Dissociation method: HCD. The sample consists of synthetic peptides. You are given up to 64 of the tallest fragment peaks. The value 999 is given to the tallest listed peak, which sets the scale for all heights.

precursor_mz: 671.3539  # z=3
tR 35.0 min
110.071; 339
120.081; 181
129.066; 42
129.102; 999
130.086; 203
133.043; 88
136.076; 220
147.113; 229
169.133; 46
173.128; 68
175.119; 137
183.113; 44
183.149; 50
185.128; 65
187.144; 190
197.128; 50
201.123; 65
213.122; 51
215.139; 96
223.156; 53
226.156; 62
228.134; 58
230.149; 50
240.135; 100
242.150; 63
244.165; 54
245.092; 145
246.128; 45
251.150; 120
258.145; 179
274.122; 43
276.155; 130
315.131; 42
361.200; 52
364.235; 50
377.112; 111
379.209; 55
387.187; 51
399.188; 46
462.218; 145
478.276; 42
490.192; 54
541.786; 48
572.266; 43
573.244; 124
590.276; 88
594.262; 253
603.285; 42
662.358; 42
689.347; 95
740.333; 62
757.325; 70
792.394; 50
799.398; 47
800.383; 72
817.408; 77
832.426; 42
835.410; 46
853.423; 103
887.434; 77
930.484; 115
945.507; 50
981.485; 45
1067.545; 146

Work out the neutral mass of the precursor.
The m/z less the proton mass (1.00728), all multiplied by 3, is 2011.040 Da.

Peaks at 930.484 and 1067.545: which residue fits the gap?
They sit 137.061 apart, and that matches histidine (H) (residue mass 137.059).

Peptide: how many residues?
17 residues.

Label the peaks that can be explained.
129.102 [y1-H2O] | 110.071 [immonium H] | 147.113 [y1] | 130.086 [y1-NH3] | 258.145 [y2-H2O] | 1067.545 [y9] | 462.218 [y4] | 276.155 [y2] | 573.244 [y5-NH3] | 930.484 [y8] | 377.112 [int(SEC[Carbamidomethyl])] | 689.347 [y6] | 133.043 [immonium C(cam)] | 590.276 [y5] | 817.408 [y7] | 800.383 [y7-NH3] | 379.209 [int(HLQ)] | 490.192 [int(ISEC[Carbamidomethyl])] | 213.122 [b2-NH3] | 387.187 [y3-H2O] | 364.235 [int(LLH)] | 945.507 [b8] | 230.149 [b2] | 541.786 [b9^2] | 799.398 [y7-H2O] | 835.410 [y14^2] | 572.266 [y5-H2O] | 315.131 [int(QGE)] | 832.426 [b7] | 478.276 [int(HLQV)] | 662.358 [b11^2]

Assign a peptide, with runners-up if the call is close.
1. KTISEC[Carbamidomethyl]LLHLQVQGEEK	99%

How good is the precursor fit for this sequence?
The theoretical value, m/z 671.3542, yields a relative error of -0.5 ppm.

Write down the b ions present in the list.
b2, b7, b8, b9 and b11.

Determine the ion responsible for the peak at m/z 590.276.
mz=590.276; ion=y5; description=the last 5 residues (QGEEK), charge 1+

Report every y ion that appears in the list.
y1, y2, y4, y5, y6, y7, y8, y9 and y14.